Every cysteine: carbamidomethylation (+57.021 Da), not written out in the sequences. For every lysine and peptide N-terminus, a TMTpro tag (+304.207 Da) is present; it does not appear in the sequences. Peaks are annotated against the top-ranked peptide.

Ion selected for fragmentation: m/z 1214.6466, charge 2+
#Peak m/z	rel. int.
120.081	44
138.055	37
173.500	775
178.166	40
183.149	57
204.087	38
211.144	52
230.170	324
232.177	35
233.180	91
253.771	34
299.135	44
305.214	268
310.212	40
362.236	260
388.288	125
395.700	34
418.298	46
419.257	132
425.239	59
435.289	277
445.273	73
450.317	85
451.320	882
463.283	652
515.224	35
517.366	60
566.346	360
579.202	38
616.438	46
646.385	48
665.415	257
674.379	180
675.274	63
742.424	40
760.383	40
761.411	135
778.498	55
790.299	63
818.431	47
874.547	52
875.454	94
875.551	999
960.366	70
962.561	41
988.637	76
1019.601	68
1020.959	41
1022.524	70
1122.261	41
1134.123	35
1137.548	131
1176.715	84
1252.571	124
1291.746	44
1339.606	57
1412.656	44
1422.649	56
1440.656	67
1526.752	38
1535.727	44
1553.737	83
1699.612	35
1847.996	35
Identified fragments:
- Imm-F, 120.081
- int. LP-CO, 183.149
- int. LP, 211.144
- int. PNS, 299.135
- tag ion, 305.214
- int. PLV, 310.212
- b(1), 362.236
- int. PLVD, 425.239
- a(2), 435.289
- b(2)-H2O, 445.273
- y(1), 451.320
- b(2), 463.283
- y(2), 566.346
- a(4), 646.385
- y(3), 665.415
- b(4), 674.379
- b(5), 761.411
- y(4), 778.498
- b(6), 818.431
- b(7), 875.454
- y(5), 875.551
- y(6), 988.637
- b(8), 1022.524
- b(9), 1137.548
- y(8), 1176.715
- b(10), 1252.571
- y(9), 1291.746
- b(11), 1339.606
- a(12), 1412.656
- b(12)-H2O, 1422.649
- b(12), 1440.656
- b(13)-H2O, 1535.727
- b(13), 1553.737
Sequence: GTPNSGGFDDSTLPLVDK
Conf.: 99%
Modified residues: only the fixed ones
Chemical formula: C94[13C]14H172N22[15N]4O36
Calculated monoisotopic mass: 2427.2779 Da
Explained intensity: 69%
Bonds covered: 16 of 17
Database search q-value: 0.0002
Precursor neutral mass: 2427.279 Da
Residues the ladder does not order: P3-N4

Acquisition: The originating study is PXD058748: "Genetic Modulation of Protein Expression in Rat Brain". Species sampled: Rattus norvegicus. Recorded for this sample: material: whole brain. Protease for the digest: trypsin. Note that the data were acquired on Orbitrap Fusion with HCD fragmentation.